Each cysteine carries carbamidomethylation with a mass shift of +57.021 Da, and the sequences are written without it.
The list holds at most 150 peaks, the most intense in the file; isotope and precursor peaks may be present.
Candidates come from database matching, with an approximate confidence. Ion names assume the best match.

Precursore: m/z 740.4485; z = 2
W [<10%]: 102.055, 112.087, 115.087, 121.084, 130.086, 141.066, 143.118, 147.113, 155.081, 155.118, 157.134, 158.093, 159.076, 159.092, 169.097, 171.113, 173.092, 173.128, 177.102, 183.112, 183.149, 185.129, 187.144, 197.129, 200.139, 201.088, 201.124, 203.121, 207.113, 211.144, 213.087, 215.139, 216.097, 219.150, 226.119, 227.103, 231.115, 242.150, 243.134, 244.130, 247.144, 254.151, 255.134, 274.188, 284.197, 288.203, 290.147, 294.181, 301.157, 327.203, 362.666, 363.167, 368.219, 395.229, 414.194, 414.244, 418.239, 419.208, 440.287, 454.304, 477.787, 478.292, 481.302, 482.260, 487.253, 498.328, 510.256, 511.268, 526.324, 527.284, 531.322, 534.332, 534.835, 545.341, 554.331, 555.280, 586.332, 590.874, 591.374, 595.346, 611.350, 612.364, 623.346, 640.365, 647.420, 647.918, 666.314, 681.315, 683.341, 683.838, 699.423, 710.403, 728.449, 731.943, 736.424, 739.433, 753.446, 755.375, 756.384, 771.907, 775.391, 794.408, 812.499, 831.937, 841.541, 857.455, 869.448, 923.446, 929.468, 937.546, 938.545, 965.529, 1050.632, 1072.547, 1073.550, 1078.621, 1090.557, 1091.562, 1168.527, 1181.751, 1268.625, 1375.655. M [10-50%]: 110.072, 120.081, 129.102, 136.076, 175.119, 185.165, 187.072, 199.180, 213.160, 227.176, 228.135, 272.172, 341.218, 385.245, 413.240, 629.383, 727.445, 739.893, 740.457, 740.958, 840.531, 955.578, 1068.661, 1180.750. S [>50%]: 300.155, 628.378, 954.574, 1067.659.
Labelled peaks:
| m/z | ion |
|---|---|
| 175.119 | y1+ |
| 290.147 | y2+ |
| 418.239 | y3+ |
| 531.322 | y4+ |
| 628.378 | y5+ |
| 727.445 | y6+ |
| 840.531 | y7+ |
| 954.574 | y8+ |
| 477.787 | y8++ |
| 1067.659 | y9+ |
| 534.332 | y9++ |
| 1180.750 | y10+ |
| 590.874 | y10++ |
| 647.420 | y11++ |
| 187.072 | b2+ |
| 300.155 | b3+ |
| 413.240 | b4+ |
| 526.324 | b5+ |
| 640.365 | b6+ |
| 753.446 | b7+ |
| 158.093 | y1-NH3+ |
| 611.350 | y5-NH3+ |
| 937.546 | y8-NH3+ |
| 1050.632 | y9-NH3+ |
| 395.229 | b4-H2O+ |
| 623.346 | b6-NH3+ |
| 736.424 | b7-NH3+ |
| 159.076 | a2+ |
| 385.245 | a4+ |
| 498.328 | a5+ |
| 731.943 | precursor-NH3++ |
| 183.149 | internal PL-CO |
| 185.165 | internal LV-CO |
| 197.129 | internal VP |
| 199.180 | internal LL-CO |
| 200.139 | internal IN-CO |
| 211.144 | internal PL |
| 213.160 | internal LV |
| 215.139 | internal EL-CO |
| 227.176 | internal LL |
| 228.135 | internal IN |
| 243.134 | internal EL |
| 244.130 | internal KD |
| 327.203 | internal NLV |
| 341.218 | internal LIN |
| 440.287 | internal INLV |
| 454.304 | internal LLIN |
| 102.055 | imm E |
| 112.087 | imm R-NH3 |
| 301.157 | b3+ iso1 |
| 414.244 | b4+ iso1 |
| 478.292 | y8++ iso1 |
| 534.835 | y9++ iso1 |
| 591.374 | y10++ iso1 |
| 629.383 | y5+ iso1 |
| 647.918 | y11++ iso1 |
| 728.449 | y6+ iso1 |
| 841.541 | y7+ iso1 |
| 938.545 | y8-NH3+ iso1 |
| 955.578 | y8+ iso1 |
| 1068.661 | y9+ iso1 |
| 1181.751 | y10+ iso1 |
Match: GELLINLVPLKDR
Conf.: 99%
Alternative assignments: none in contention
Mods: none; Chemical formula: C67H118N18O19; Precursor error: +0.3 ppm; Share of listed intensity explained: 67%; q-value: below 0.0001; Source protein: RND transporter, hydrophobe/amphiphile efflux-1 (HAE1) family (MXAN_2967, Q1D847); Protein positions: 605-617; Order not fixed by the main ion series: G1-E2

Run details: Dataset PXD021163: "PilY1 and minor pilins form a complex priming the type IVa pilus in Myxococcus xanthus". The sample was obtained from Myxococcus xanthus DK 1622. Experimental condition: strain: DK1622 derivative. Proteins were proteolysed with trypsin. The mass spectrometer was Q Exactive.